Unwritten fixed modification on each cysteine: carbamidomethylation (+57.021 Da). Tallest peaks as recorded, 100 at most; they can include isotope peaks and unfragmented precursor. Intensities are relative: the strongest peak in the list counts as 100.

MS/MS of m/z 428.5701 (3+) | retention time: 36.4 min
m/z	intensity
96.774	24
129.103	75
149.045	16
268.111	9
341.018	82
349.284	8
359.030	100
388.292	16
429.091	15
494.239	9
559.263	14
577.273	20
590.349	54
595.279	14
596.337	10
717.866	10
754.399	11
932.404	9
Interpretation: EHINTVSDLKK
ID confidence: 0.90
Modified residues: none
Monoisotopic mass: 1282.6881 Da
Stretches of unproven order: E1-N4, S7-D8, L9-K11
Peak assignments: 129.103 y1-H2O | 590.349 y5 | 577.273 b5-H2O | 388.292 y3 | 595.279 b5 | 494.239 b4

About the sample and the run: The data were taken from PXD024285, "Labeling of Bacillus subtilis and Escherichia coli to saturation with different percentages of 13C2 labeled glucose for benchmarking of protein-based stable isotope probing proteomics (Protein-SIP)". Species listed for the study: Escherichia coli and Bacillus subtilis subsp. subtilis 6051-HGW. Recorded for this sample: strain: ATCC 6051; material: cells; medium: Bacillus minimal medium with glucose; treatment: glucose-2-13C labeling; dose: 0% 13C2 glucose (natural abundance). Digestion was done with trypsin. Instrument: Q Exactive Plus; fragmentation: HCD.